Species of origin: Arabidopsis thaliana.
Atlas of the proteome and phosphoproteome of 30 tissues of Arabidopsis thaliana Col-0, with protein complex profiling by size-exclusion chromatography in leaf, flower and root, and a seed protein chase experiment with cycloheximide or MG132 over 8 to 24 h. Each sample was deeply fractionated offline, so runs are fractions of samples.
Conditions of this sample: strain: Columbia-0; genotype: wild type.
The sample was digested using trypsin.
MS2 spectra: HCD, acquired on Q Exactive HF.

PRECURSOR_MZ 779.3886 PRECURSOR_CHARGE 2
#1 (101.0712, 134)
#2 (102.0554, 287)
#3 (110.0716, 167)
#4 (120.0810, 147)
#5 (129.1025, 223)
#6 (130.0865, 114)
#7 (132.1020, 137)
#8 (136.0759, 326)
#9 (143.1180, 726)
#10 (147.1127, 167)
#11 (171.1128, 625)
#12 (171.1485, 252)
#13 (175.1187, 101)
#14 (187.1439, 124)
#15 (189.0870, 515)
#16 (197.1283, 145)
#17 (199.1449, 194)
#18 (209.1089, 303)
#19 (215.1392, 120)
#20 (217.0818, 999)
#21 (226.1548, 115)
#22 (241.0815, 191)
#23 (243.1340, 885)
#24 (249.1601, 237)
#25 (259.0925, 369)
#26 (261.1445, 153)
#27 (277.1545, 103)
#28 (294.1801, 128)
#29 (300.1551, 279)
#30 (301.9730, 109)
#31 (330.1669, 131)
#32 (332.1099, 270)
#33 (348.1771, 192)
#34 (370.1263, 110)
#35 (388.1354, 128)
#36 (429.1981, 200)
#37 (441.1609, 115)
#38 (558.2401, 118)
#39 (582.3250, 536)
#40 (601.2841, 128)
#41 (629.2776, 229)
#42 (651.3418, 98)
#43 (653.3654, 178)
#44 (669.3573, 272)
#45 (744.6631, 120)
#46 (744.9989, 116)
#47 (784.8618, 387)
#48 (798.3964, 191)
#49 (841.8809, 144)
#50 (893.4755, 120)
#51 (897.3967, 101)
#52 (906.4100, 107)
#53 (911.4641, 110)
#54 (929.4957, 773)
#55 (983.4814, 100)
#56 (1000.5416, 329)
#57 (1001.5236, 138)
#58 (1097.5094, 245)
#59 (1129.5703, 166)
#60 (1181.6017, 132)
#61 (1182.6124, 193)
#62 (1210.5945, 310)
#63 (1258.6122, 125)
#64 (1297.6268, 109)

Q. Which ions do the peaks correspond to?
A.
243.1340,y2-18
929.4957,y8
143.1180,a2
171.1128,b2
582.3250,internal PKENI
1210.5945,b11
102.0554,immonium E
300.1551,b3
669.3573,internal PKENIS
1097.5094,b10
629.2776,b6
429.1981,b4
348.1771,y3
1129.5703,y10
261.1445,y2
132.1020,y1
330.1669,y3-18
388.1354,internal EEE
601.2841,a6
1258.6122,y11
558.2401,b5
370.1263,internal EEE-18
1297.6268,b12

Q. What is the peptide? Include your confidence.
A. GLEEEAPKENISEL
Conf.: high

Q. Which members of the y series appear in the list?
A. y1, y2, y3, y8, y10 and y11.

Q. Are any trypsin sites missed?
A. Number missed: 1, directly after K8.

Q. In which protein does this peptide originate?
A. RNA polymerase II C-terminal domain phosphatase-like 2 (CPL2, Q5YDB5), residues 757 to 770 (other genes whose proteins hold it: 2).

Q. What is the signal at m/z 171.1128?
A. You are looking at b2 at m/z 171.1128, which corresponds to the first 2 residues (GL), charge 1+.